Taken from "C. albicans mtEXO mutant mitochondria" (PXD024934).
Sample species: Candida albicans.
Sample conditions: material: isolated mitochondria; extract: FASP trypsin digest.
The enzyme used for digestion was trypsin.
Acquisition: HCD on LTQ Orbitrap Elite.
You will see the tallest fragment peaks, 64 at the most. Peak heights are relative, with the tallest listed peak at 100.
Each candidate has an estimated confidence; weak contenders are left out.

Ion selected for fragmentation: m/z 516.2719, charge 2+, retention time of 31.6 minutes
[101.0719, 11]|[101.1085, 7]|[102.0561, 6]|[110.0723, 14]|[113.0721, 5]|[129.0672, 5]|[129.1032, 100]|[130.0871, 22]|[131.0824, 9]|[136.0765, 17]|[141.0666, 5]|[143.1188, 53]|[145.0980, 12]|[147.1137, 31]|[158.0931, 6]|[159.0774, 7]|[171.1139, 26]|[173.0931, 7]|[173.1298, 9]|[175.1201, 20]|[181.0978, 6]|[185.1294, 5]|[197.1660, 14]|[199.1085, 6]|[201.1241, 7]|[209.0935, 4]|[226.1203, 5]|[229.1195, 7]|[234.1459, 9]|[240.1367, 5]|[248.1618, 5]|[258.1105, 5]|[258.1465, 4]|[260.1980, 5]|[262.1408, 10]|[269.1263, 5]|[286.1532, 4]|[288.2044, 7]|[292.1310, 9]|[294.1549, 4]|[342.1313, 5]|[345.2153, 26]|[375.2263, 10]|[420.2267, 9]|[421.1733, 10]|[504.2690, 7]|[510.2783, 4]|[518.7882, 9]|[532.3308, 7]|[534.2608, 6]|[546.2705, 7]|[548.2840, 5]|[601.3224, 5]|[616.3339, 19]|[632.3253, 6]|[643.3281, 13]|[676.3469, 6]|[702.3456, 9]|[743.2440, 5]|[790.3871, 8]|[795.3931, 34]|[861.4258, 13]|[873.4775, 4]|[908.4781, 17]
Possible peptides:
* AVANGAQWSK, 99%
Modified residues: none
Chemical formula: C45H70N14O14
Theoretical neutral mass: 1030.5196 Da
Measured neutral mass: 1030.529 Da
Interpreted peaks: [(101.0719, "imm. Q"), (101.1085, "imm. K"), (129.1032, "y1-H2O"), (130.0871, "y1-NH3"), (143.1188, "a2"), (147.1137, "y1"), (171.1139, "b2"), (234.1459, "y2"), (420.2267, "y3"), (548.2840, "y4"), (676.3469, "y6"), (790.3871, "y7"), (861.4258, "y8")]